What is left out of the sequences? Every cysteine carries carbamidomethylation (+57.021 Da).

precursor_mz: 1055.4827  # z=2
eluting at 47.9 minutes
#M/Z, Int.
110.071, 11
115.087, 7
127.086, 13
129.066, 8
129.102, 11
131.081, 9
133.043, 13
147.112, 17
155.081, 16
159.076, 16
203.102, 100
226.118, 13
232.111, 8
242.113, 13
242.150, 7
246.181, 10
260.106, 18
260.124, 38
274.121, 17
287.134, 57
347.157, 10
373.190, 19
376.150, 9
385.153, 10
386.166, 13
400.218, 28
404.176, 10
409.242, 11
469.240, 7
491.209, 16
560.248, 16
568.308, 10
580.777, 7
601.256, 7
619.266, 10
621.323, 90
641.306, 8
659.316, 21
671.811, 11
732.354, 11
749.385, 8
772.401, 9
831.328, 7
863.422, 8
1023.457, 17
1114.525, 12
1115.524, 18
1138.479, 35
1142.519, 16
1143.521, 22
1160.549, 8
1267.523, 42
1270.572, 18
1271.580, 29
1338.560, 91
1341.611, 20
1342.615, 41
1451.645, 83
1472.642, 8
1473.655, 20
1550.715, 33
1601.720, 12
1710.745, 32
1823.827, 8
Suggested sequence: SAQLCVLAEDCNQPDYVK, 0.99
Modifications: only the fixed ones | Precursor mass error: +0.1 ppm | Intensity explained: 59% | Neutral mass: 2108.951 Da | Stretches of unproven order: S1-A2, P14-D15
Assigned peaks: 129.102 -> y1-H2O, 131.081 -> a2, 133.043 -> imm. C(cam), 147.112 -> y1, 159.076 -> b2, 226.118 -> internal-QP, 232.111 -> internal-CV-CO, 242.150 -> internal-QL, 246.181 -> y2, 260.106 -> internal-CV, 274.121 -> internal-LC, 287.134 -> b3, 373.190 -> internal-LCV, 376.150 -> internal-PDY, 400.218 -> b4, 409.242 -> y3, 560.248 -> b5, 621.323 -> y5, 641.306 -> b6-H2O, 659.316 -> b6, 732.354 -> y6-NH3, 749.385 -> y6, 772.401 -> b7, 863.422 -> y7, 1023.457 -> y8, 1138.479 -> y9, 1267.523 -> y10, 1338.560 -> y11, 1451.645 -> y12, 1550.715 -> y13, 1710.745 -> y14, 1823.827 -> y15

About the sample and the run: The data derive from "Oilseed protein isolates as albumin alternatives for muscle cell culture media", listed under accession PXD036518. The study tests bulk oilseed protein isolates from rapeseed, cottonseed and soybean as cheap replacements for recombinant albumin in serum-free media for bovine muscle stem cells. The isolates were characterized by shotgun proteomics to relate their protein composition to their function in culture. Sample details: organism: Brassica napus; material: rapeseed protein isolate; extract: alkaline extraction, acid precipitation, soluble at pH 7.2, ultrafiltration 3 kDa. The sample was digested using trypsin. Fragmentation was carried out by HCD, with Orbitrap Exploris 480 as the instrument.